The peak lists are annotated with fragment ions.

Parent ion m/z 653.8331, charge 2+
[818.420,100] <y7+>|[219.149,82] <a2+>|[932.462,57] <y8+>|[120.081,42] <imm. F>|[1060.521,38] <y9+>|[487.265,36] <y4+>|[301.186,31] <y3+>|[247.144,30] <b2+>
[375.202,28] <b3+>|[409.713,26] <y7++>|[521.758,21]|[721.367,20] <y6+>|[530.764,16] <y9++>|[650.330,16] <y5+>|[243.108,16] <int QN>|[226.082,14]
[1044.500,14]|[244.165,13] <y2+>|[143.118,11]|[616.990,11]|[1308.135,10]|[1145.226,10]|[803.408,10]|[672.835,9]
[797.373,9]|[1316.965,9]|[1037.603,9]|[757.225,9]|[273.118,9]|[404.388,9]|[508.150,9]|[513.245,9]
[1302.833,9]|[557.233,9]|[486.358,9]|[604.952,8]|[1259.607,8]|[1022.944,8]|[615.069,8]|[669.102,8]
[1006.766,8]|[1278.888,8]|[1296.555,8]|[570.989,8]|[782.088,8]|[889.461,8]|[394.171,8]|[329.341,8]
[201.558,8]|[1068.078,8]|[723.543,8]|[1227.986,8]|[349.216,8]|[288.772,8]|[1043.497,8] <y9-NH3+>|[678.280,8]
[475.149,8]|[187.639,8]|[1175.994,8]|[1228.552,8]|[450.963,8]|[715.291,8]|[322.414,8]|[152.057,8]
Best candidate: FVQNPAYWGPK - firm
Mods: none
Chemical formula: C64H87N15O15
Calculated mass: 1305.6506 Da
Precursor mass error: +0.8 ppm
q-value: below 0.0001
Species: Chlamydomonas reinhardtii

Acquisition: The sample comes from Chlamydomonas reinhardtii. Experimental condition: material: soluble secretome of mating gametes; extract: SDS-PAGE gel slice, tryptic digest. The proteins were cleaved with trypsin. Run on Orbitrap Fusion.